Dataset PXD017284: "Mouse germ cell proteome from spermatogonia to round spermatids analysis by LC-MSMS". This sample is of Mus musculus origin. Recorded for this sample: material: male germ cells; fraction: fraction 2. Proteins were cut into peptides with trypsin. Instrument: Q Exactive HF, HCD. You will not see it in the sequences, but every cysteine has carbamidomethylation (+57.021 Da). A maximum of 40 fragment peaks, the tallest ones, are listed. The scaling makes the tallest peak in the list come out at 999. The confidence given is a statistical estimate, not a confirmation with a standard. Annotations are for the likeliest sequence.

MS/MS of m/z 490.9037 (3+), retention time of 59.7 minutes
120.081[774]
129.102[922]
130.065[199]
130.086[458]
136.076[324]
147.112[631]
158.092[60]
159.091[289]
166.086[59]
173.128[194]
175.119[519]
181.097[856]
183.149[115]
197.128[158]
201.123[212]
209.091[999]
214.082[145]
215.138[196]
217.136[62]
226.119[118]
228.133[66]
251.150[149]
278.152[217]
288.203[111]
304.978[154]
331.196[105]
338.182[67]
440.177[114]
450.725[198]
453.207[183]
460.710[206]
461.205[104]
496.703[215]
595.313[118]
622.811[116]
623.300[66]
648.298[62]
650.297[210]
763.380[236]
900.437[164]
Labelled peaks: 209.091: b(2)-H2O, 129.102: y(1)-H2O, 147.112: y(1), 130.086: y(1)-NH3, 159.091: imm W, 763.380: y(6), 278.152: y(2), 650.297: y(5), 450.725: y(7)²⁺, 900.437: y(7), 622.811: y(11)²⁺, 440.177: b(5)-H2O, 338.182: SLH internal
Sequences that fit:
1. EPGSSLHLEGWMK 99%
Mods: none | Elemental formula: C65H99N17O20S | Precursor error: -5.5 ppm | Explained intensity: 46% | Bonds covered: 6 of 12 | Order taken from the database: E1-P2, G3-L6, E9-W11